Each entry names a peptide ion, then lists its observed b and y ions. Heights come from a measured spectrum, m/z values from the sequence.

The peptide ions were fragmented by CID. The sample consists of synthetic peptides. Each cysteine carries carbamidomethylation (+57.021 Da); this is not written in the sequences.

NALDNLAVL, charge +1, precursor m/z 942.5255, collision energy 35
299.1714 2 b3
414.1983 5 b4
528.2413 3 b5
641.3253 20 b6
712.3624 30 b7
757.4454 3 y7
811.4308 100 b8

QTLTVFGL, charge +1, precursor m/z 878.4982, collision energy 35
336.1918 12 y3
343.1976 4 b3
435.2602 9 y4
444.2453 19 b4
536.3079 28 y5
543.3137 75 b5
649.3920 25 y6
690.3821 100 b6
747.4036 30 b7
750.4396 4 y7

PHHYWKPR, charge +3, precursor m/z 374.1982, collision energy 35
136.5895 8 y2++
175.1190 6 y1
186.5926 1 b3++
200.6370 2 y3++
235.1190 54 b2
268.1242 2 b4++
272.1717 37 y2
293.6766 9 y4++
361.1639 15 b5++
400.2667 31 y3
425.2114 11 b6++
443.7378 100 y6++
473.7378 2 b7++
512.2672 78 y7++
535.2412 6 b4
586.3460 18 y4
721.3205 6 b5
749.4093 11 y5

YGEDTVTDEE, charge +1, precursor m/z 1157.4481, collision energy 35
350.1347 2 b3
465.1616 26 b4
493.1776 5 y4
566.2093 11 b5
592.2460 8 y5
665.2777 45 b6
693.2938 11 y6
766.3254 20 b7
808.3207 3 y7
881.3523 76 b8
937.3633 4 y8
994.3848 4 y9
1010.3949 100 b9